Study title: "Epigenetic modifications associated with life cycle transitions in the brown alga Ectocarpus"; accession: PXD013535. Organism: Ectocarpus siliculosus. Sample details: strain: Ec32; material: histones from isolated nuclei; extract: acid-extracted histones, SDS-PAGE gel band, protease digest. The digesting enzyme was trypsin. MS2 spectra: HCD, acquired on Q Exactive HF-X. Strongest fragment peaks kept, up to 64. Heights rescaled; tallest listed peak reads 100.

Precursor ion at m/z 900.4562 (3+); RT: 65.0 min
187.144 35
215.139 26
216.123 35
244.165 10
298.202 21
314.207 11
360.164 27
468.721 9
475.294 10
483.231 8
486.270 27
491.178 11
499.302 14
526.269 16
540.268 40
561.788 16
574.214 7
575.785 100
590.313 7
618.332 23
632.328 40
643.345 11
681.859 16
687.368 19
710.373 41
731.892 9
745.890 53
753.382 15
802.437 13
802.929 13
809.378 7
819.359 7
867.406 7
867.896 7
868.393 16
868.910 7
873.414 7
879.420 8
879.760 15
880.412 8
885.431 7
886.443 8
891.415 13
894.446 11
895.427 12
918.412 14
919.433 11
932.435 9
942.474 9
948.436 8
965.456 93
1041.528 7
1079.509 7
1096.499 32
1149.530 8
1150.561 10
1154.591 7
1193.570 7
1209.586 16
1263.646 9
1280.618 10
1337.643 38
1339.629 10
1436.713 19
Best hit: TIVAYHEAGHAIVGALMPDYDTVQK
Estimated probability: 99%
Other possibilities: none found
Mods: none
Formula: C121H187N31O37S
Monoisotopic mass: 2698.3425 Da
Mass error: +1.6 ppm
Intensity explained: 62%
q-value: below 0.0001
Organism: Ectocarpus siliculosus
Peak annotations: 187.144 (a2) | 215.139 (b2) | 314.207 (b3) | 475.294 (y4) | 483.231 (y8 2+) | 491.178 (PDYD internal) | 540.268 (b10 2+) | 575.785 (b11 2+) | 590.313 (y5) | 632.328 (b12 2+) | 681.859 (b13 2+) | 710.373 (b14 2+) | 745.890 (b15 2+) | 753.382 (y6) | 802.437 (b16 2+) | 868.393 (y7) | 894.446 (parent-H2O 3+) | 942.474 (b9) | 948.436 (y8-NH3) | 965.456 (y8) | 1096.499 (y9) | 1149.530 (y21-NH3 2+) | 1150.561 (b11) | 1193.570 (y22 2+) | 1209.586 (y10) | 1263.646 (b12) | 1280.618 (y11) | 1337.643 (y12) | 1436.713 (y13)